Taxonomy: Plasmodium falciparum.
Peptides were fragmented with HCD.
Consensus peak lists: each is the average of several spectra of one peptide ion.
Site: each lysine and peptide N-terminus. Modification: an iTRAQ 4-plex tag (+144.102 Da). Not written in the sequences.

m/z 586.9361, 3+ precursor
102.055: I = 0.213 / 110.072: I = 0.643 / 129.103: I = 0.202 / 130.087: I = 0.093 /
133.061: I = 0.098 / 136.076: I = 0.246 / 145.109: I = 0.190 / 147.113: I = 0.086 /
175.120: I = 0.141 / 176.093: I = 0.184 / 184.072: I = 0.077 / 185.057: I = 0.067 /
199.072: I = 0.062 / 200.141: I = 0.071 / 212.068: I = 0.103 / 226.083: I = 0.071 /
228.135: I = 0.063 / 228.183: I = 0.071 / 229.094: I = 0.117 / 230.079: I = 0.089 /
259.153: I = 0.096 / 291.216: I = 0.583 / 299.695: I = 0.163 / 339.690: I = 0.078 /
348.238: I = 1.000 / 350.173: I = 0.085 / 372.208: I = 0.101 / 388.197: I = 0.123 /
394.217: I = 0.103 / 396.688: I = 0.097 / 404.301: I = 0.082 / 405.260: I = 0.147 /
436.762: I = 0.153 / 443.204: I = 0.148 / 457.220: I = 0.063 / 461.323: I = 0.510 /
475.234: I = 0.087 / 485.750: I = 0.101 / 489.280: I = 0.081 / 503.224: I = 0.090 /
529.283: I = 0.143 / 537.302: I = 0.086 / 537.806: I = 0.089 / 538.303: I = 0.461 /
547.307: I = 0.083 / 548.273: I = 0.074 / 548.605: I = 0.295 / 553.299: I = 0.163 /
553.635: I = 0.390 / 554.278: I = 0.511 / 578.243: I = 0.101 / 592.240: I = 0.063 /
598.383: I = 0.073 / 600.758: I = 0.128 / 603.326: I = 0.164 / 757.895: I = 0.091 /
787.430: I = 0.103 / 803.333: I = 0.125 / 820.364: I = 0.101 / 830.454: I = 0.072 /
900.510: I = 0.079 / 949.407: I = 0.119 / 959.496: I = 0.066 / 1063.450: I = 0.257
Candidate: GGESFS(ph)EENHIGK
ID confidence: tentative, 55%
Alternative assignments: GGES(ph)FSEENHIGK [tentative, 40%]
Too few site-determining ions to place the modification firmly.
Assigned peaks (top candidate): 102.055 E immonium | 110.072 H immonium | 145.109 whole tag | 259.153 b2 | 291.216 y1 | 299.695 y4^2 | 348.238 y2 | 388.197 b3 | 457.220 b4-18 | 461.323 y3 | 475.234 b4 | 554.278 parent-98^3 | 598.383 y4 | 600.758 b10-98^2 | 820.364 b7-98 | 949.407 b8-98 | 1063.450 b9-98